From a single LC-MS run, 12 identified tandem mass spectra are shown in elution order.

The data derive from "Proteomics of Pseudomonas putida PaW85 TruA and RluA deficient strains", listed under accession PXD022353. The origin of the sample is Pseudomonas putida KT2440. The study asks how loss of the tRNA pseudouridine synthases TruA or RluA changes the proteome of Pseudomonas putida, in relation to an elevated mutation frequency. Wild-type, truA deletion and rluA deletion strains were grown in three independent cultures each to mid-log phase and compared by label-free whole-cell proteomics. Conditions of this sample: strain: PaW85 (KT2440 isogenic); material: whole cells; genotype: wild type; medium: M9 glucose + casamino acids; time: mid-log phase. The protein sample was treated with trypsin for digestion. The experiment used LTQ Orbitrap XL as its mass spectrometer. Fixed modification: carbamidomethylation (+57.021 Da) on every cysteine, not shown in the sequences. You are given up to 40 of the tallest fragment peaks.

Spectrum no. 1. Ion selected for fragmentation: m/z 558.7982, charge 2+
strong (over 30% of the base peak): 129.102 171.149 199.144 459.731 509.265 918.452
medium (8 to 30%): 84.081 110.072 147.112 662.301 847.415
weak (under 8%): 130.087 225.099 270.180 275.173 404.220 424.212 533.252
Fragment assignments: y1 +K (147.112), y3 +GA (275.173), y4 +E (404.220), y5 +E (533.252), y6 +E (662.301), y8 +GK (847.415), y8^2 (424.212), y9 +A (918.452), y9^2 (459.731), y10^2 +V (509.265), b2 +VV (199.144), b3 +A (270.180), y1-H2O (129.102), y1-NH3 (130.087), a2 (171.149), immonium K-NH3 (84.081)
Putative IDs:
* VVAGKEEEGAK (confidence 99%)

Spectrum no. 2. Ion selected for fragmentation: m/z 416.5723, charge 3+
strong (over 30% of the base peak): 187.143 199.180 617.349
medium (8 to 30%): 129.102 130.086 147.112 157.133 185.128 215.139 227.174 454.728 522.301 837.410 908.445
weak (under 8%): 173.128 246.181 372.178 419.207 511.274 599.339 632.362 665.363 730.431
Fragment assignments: y1 +K (147.112), y6 (665.363), y8 +GD (837.410), y8^2 (419.207), y9 +A (908.445), y9^2 (454.728), y10^2 +L (511.274), b2 +LL (227.174), y1-H2O (129.102), y1-NH3 (130.086), a2 (199.180)
Putative IDs:
* LLLAGDTSAMKK (confidence 90%)

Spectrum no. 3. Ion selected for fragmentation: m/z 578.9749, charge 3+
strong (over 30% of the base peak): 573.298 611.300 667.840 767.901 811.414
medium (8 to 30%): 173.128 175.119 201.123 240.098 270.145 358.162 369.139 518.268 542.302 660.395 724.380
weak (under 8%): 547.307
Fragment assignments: y1 +R (175.119), y9^2 (518.268), y11^2 +GE (611.300), y12^2 +L (667.840), y13^2 +L (724.380), y14^2 +S (767.901), y15^2 +S (811.414), b2 +LS (201.123), b3-H2O (270.145), a2 (173.128), prec-NH3^3 (573.298)
Putative IDs:
* LSSLLGEGAYVQRGER (confidence 90%)

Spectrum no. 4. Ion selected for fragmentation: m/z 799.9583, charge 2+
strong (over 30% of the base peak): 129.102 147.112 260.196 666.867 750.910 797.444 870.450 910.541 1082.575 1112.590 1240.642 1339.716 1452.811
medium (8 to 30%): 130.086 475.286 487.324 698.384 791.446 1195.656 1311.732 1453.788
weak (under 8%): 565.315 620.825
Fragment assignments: y1 +K (147.112), y2 +L (260.196), y4 +QV (487.324), b6 (698.384), b7 +V (797.444), b8 +L (910.541), b10 +SD (1112.590), b11 +Q (1240.642), b11^2 (620.825), b12 +V (1339.716), b13 +L (1452.811), y1-H2O (129.102), y1-NH3 (130.086), y12-H2O (1311.732), prec-NH3^2 (791.446)
Putative IDs:
* IREEGIVLSDQVLK (confidence 99%)

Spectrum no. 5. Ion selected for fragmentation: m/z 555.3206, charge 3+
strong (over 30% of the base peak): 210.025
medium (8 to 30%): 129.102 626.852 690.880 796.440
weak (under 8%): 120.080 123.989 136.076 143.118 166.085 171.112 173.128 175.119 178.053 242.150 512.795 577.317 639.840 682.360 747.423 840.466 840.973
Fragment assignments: y1 +R (175.119), y9^2 (512.795), y10^2 +E (577.317), y11^2 +V (626.852), y12^2 +Q (690.880), y13^2 +L (747.423), b2 +GL (171.112), a2 (143.118)
Putative IDs:
* GLLQVEPDRLVATPR (confidence 90%)

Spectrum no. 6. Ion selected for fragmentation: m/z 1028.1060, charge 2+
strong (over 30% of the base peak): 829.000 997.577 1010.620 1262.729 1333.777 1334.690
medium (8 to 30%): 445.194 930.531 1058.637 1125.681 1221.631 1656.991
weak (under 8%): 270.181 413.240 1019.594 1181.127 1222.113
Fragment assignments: y9 (997.577), y10 +K (1125.681), y11 +H (1262.729), y12 +A (1333.777), y15 +PIL (1656.991), y15^2 (829.000), b3 +GVL (270.181), b9 (930.531), b10 +K (1058.637), prec-NH3^2 (1019.594)
Putative IDs:
* GVLEPILAHKPQSLVIANR (confidence 90%)

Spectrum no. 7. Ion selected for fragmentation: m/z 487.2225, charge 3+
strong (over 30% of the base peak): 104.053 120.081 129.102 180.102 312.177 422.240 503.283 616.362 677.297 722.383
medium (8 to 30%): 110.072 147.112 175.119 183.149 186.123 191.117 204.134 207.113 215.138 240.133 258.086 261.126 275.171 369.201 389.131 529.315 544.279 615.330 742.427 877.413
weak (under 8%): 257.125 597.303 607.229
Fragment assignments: y1 +K (147.112), y2 +G (204.134), y3 +A (275.171), y4 +F (422.240), y8 (722.383), b5 (607.229), y1-H2O (129.102), y2-H2O (186.123), a2 (191.117), int(PCM) (389.131), immonium M (104.053), immonium F (120.081)
Putative IDs:
* FAPCMMGSGVFAGK (confidence 90%)

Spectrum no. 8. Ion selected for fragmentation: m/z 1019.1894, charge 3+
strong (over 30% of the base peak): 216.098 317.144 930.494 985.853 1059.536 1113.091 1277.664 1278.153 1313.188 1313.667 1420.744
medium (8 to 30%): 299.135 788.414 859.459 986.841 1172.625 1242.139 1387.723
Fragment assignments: y6 (788.414), y7 +A (859.459), y8 +A (930.494), y9 +E (1059.536), y10 +L (1172.625), y12 +SQ (1387.723), y19^2 (1113.091), y21^2 +EE (1242.139), y22^2 +A (1277.664), y23^2 +A (1313.188), b2 +SQ (216.098), b3 +T (317.144), b3-H2O (299.135)
Putative IDs:
* SQTLAAEEPEKLEQLSQLEAAQDELKR as its M+1 isotope (confidence 90%)

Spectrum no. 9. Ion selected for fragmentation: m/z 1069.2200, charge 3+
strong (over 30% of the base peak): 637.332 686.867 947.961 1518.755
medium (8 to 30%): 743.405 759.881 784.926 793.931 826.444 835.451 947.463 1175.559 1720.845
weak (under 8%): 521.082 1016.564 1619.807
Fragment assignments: y11 (1175.559), y14 +PFV (1518.755), y14^2 (759.881), y15 +T (1619.807), y16 +T (1720.845), b9 (1016.564), b11^2 +EQ (637.332), b12^2 +V (686.867), b13^2 +L (743.405), b14^2 +T (793.931), b14-H2O^2 (784.926), b15-H2O^2 (835.451)
Putative IDs:
* IEQGRHPVVEQVLTTPFVANDLGLDNSTR (confidence 90%)

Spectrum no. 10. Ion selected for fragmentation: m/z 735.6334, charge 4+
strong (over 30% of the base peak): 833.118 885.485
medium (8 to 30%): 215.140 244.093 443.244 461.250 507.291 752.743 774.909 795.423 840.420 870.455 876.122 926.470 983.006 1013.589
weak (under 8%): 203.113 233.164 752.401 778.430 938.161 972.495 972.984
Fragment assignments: y4 (461.250), y8 (885.485), y8^2 (443.244), y9 +K (1013.589), y9^2 (507.291), y14^2 (778.430), y20^3 (752.401), y21^3 +E (795.423), y22^3 +L (833.118), y23^3 +E (876.122), int(LT) (215.140), int(EN) (244.093)
Putative IDs:
* GAGQELENDTQKLTLNDVKPVLDGWAK (confidence 90%)

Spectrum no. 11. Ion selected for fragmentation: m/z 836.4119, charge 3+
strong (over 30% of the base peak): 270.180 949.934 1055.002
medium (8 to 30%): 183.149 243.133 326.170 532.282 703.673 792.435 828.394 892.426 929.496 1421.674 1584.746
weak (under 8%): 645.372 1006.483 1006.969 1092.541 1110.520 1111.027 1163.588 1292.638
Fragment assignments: y4 (532.282), y5 +I (645.372), y6 +F (792.435), y7 +H (929.496), y9 +AY (1163.588), y10 +E (1292.638), y11 +E (1421.674), y12 +Y (1584.746), y13^2 +A (828.394), y15^2 +GA (892.426), y16^2 +D (949.934), y17^2 +L (1006.483), y18^2 +P (1055.002), b3 +GVI (270.180), y19-H2O^2 (1110.520), y19-NH3^2 (1111.027), int(IE) (243.133), int(PLD) (326.170)
Putative IDs:
* GVIEPLDGAAYEEAYHFIQQTR (confidence 95%)

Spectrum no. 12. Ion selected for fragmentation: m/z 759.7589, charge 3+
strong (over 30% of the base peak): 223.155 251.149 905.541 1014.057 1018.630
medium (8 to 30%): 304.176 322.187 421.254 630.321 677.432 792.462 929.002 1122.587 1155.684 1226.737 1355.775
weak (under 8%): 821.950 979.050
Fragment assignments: y5 (677.432), y6 +D (792.462), y7 +L (905.541), y8 +L (1018.630), y9 +H (1155.684), y11 +EA (1355.775), y14^2 +SSI (821.950), y16^2 +VD (929.002), y18^2 +AV (1014.057), b2 +HL (251.149), b3 +A (322.187), b4 +V (421.254), b11 (1122.587), b12^2 +H (630.321), b3-H2O (304.176), a2 (223.155)
Putative IDs:
* HLAVVDSSIEAHLLDLLIYR (confidence 99%)